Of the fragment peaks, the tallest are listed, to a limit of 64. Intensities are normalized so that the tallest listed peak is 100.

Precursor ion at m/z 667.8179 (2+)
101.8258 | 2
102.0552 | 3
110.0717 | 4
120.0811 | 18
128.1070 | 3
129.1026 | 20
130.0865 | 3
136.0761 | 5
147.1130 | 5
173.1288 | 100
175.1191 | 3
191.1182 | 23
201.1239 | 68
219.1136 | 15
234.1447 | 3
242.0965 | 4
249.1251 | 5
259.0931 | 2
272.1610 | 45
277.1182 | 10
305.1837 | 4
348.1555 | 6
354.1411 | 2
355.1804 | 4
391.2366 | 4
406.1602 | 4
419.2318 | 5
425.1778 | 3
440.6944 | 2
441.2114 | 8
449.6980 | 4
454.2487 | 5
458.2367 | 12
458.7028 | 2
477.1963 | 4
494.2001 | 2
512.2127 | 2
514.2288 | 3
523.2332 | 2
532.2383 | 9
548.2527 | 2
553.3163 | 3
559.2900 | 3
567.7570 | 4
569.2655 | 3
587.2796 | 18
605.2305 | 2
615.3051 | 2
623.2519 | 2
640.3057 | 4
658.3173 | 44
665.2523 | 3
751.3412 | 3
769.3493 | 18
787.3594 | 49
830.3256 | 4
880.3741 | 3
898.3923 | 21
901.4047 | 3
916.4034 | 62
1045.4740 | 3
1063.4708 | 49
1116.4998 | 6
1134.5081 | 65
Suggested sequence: SIAFEEAEH[Oxidation]ASK - very likely
Calculated monoisotopic mass: 1333.6150 Da
Precursor mass error: +4.7 ppm
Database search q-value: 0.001
From protein: Rubrerythrin (MMP1136, Q6LY55)
Protein positions: 56-67
Organism: Methanococcus maripaludis
Measured neutral mass: 1333.621 Da
Order not fixed by the main ion series: S1-I2
Explained peaks:
101.8258 | 2 (n/a)
102.0552 | 3 (immonium E)
110.0717 | 4 (immonium H)
120.0811 | 18 (immonium F)
128.1070 | 3 (n/a)
129.1026 | 20 (y(1)-H2O)
130.0865 | 3 (y(1)-NH3)
136.0761 | 5 (n/a)
147.1130 | 5 (y(1))
173.1288 | 100 (a(2))
175.1191 | 3 (n/a)
191.1182 | 23 (int. AF-CO)
201.1239 | 68 (b(2))
219.1136 | 15 (int. AF)
234.1447 | 3 (y(2))
242.0965 | 4 (n/a)
249.1251 | 5 (int. FE-CO)
259.0931 | 2 (int. EE)
272.1610 | 45 (b(3))
277.1182 | 10 (int. FE)
305.1837 | 4 (y(3))
348.1555 | 6 (int. AFE)
354.1411 | 2 (int. AEH[Oxidation])
355.1804 | 4 (n/a)
391.2366 | 4 (a(4))
406.1602 | 4 (int. FEE)
419.2318 | 5 (b(4))
425.1778 | 3 (int. AEH[Oxidation]A)
440.6944 | 2 (n/a)
441.2114 | 8 (y(4)-NH3)
449.6980 | 4 (y(8)-H2O(2+))
454.2487 | 5 (n/a)
458.2367 | 12 (y(4))
458.7028 | 2 (y(8)(2+))
477.1963 | 4 (int. AFEE)
494.2001 | 2 (n/a)
512.2127 | 2 (n/a)
514.2288 | 3 (n/a)
523.2332 | 2 (y(9)-H2O(2+))
532.2383 | 9 (y(9)(2+))
548.2527 | 2 (n/a)
553.3163 | 3 (n/a)
559.2900 | 3 (n/a)
567.7570 | 4 (y(10)(2+))
569.2655 | 3 (y(5)-H2O)
587.2796 | 18 (y(5))
605.2305 | 2 (n/a)
615.3051 | 2 (n/a)
623.2519 | 2 (n/a)
640.3057 | 4 (y(6)-H2O)
658.3173 | 44 (y(6))
665.2523 | 3 (n/a)
751.3412 | 3 (n/a)
769.3493 | 18 (y(7)-H2O)
787.3594 | 49 (y(7))
830.3256 | 4 (n/a)
880.3741 | 3 (n/a)
898.3923 | 21 (y(8)-H2O)
901.4047 | 3 (n/a)
916.4034 | 62 (y(8))
1045.4740 | 3 (n/a)
1063.4708 | 49 (y(9))
1116.4998 | 6 (y(10)-H2O)
1134.5081 | 65 (y(10))

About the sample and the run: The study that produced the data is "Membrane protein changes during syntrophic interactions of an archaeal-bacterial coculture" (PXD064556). Species in the dataset: Nitratidesulfovibrio vulgaris str. Hildenborough and Methanococcus maripaludis S2. Sample conditions: treatment: monoculture; material: whole cells; medium: CCMA medium, anaerobic, 37 °C; time: stationary phase. Enzyme used for proteolysis: trypsin. Fragmentation by HCD; spectra measured on Orbitrap Exploris 480.